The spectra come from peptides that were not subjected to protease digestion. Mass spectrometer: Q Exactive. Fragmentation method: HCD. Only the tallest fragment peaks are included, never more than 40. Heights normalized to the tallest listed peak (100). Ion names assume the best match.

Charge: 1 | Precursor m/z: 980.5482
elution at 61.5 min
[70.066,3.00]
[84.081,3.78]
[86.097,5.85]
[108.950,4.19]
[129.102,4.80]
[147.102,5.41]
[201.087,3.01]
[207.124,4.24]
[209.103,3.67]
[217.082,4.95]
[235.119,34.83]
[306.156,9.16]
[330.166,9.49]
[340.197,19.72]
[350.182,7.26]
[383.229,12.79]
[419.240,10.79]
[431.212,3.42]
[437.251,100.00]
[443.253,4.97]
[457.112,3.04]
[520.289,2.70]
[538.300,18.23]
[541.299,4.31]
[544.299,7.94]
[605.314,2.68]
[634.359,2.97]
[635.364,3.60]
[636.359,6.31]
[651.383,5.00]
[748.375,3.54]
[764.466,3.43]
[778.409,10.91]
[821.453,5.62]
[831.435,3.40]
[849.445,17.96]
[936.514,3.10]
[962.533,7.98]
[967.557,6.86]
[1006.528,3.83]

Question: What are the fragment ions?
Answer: 70.066 = imm. P; 86.097 = imm. L/I; 207.124 = int. PH-CO; 209.103 = int. HA; 217.082 = b2; 235.119 = int. PH; 306.156 = int. PHA; 330.166 = b3; 340.197 = y3; 419.240 = y4-H2O; 437.251 = y4; 443.253 = b4; 520.289 = y5-H2O; 538.300 = y5; 544.299 = b5; 651.383 = y6; 764.466 = y7; 778.409 = b7; 821.453 = a8; 831.435 = b8-H2O; 849.445 = b8; 962.533 = p-H2O

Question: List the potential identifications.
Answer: SELITPHAI
Match confidence: 90%
Could also be: none

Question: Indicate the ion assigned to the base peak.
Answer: Peak m/z 437.251 -> y4: the last 4 residues (PHAI), charge 1+.

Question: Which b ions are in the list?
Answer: b2, b3, b4, b5, b7 and b8.